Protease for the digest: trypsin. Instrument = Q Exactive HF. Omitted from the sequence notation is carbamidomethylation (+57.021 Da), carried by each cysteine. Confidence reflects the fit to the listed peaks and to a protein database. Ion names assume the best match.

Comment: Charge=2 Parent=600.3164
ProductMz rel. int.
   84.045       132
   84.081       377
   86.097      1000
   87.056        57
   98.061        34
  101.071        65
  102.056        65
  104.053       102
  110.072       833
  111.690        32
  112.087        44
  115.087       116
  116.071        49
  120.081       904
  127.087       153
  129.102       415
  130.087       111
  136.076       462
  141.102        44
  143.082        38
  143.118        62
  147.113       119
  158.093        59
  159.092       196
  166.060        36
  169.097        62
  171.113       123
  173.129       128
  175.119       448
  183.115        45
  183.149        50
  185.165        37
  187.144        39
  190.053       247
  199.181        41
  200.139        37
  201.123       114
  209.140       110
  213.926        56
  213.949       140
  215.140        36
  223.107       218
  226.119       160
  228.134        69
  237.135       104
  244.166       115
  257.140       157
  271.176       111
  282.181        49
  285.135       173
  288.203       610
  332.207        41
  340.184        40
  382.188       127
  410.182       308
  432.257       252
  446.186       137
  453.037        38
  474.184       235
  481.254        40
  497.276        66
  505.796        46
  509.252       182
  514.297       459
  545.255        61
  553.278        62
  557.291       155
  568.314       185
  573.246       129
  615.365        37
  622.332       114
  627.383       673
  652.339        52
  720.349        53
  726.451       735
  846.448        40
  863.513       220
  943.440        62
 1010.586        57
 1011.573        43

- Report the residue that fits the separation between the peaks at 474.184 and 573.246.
  gap=99.062; residue=valine (V); residue mass=99.068

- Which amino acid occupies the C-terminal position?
  Arginine, symbol R.

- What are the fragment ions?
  [(175.119, "y1"), (288.203, "y2"), (514.297, "y4"), (627.383, "y5"), (726.451, "y6"), (863.513, "y7"), (432.257, "y7++"), (1010.586, "y8"), (505.796, "y8++"), (190.053, "b1"), (474.184, "b3"), (573.246, "b4"), (158.093, "y1-NH3"), (271.176, "y2-NH3"), (497.276, "y4-NH3"), (410.182, "b3-CH4SO"), (509.252, "b4-CH4SO"), (622.332, "b5-CH4SO"), (446.186, "a3"), (545.255, "a4"), (568.314, "precursor-CH4SO++"), (209.140, "int. HV-CO"), (237.135, "int. HV"), (257.140, "int. FH-CO"), (285.135, "int. FH"), (84.045, "E-H2O immonium"), (86.097, "L/I immonium"), (102.056, "E immonium"), (104.053, "M immonium"), (110.072, "H immonium"), (112.087, "R-NH3 immonium"), (120.081, "F immonium")]

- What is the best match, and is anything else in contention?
  (+42.01)-M(+15.99)FHVLPEIR
P(correct): 0.99

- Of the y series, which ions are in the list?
  y1, y2, y4, y5, y6, y7 and y8.

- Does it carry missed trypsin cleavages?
  No site was missed.

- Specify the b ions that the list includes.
  b1, b3 and b4.

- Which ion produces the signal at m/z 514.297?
  That peak, m/z 514.297, is y4: the last 4 residues (PEIR), charge 1+.